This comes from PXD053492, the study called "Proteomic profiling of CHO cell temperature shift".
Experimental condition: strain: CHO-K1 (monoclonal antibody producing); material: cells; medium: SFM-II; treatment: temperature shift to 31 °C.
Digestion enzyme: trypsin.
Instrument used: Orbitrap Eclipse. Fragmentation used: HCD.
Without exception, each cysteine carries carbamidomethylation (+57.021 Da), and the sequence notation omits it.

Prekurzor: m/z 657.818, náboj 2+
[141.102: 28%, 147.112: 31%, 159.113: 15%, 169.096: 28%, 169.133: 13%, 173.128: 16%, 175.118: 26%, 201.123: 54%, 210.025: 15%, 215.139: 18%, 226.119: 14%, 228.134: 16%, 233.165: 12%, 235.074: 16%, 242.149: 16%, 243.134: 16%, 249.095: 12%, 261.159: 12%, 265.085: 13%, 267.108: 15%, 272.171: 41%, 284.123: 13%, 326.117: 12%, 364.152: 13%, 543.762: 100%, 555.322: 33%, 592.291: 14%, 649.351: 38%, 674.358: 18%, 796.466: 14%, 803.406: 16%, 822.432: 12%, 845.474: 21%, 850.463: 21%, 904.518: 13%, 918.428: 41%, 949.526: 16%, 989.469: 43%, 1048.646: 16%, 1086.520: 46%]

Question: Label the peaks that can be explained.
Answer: 543.76: y9^2; 201.12: a2; 1086.52: y9; 989.47: y8; 918.43: y7; 175.12: y1; 674.36: y5; 803.41: y6; 284.12: internal-PAD

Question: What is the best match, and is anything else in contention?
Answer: {"DLPADEELWAR": "99%"}

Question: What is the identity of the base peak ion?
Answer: m/z 543.762, ion y9^2, the last 9 residues (PADEELWAR), charge 2+.